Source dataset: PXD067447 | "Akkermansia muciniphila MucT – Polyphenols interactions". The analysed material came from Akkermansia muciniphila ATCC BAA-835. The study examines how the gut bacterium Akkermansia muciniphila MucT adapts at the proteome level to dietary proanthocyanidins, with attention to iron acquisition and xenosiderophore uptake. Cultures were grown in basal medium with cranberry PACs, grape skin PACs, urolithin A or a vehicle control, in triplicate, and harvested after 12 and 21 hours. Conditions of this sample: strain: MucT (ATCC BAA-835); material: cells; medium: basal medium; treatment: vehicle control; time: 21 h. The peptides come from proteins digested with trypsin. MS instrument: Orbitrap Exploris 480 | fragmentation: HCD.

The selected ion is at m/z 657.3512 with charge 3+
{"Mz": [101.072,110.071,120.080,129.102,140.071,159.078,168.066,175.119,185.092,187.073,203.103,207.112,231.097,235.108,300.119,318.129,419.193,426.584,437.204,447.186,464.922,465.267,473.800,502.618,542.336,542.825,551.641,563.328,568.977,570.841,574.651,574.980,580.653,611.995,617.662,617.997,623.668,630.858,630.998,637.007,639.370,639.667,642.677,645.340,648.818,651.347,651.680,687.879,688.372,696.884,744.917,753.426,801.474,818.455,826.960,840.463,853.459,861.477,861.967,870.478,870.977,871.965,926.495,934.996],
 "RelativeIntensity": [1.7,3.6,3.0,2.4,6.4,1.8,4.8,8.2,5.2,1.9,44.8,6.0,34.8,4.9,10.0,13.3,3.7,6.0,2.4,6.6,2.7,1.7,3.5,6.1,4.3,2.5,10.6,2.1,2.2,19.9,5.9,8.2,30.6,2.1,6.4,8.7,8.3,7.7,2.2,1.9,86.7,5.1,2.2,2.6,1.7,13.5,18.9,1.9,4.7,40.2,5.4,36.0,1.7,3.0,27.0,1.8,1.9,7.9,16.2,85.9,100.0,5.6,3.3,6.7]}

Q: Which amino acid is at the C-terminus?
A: R (arginine).

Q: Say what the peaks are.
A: 175.119 -> y1 +R | 563.328 -> y4 +FQL | 473.800 -> y7++ +KVR | 570.841 -> y9++ +GH | 639.370 -> y10++ +H | 696.884 -> y11++ +D | 753.426 -> y12++ +L | 826.960 -> y13++ +F | 551.641 -> y13+++ | 870.478 -> y14++ +S | 580.653 -> y14+++ | 934.996 -> y15++ +E | 623.668 -> y15+++ | 231.097 -> b2 +TE | 318.129 -> b3 +S | 801.474 -> y6-NH3 | 630.858 -> y10-NH3++ | 687.879 -> y11-H2O++ | 688.372 -> y11-NH3++ | 744.917 -> y12-NH3++ | 861.477 -> y14-H2O++ | 861.967 -> y14-NH3++ | 300.119 -> b3-H2O | 447.186 -> b4-H2O | 203.103 -> a2 | 651.347 -> parent-H2O+++ | 651.680 -> parent-NH3+++ | 207.112 -> SF-CO internal | 235.108 -> SF internal | 101.072 -> immonium Q | 110.071 -> immonium H | 120.080 -> immonium F | 870.977 -> y14++ M+1

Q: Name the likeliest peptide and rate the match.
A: TESFLDHGHKVRFQLR (0.99)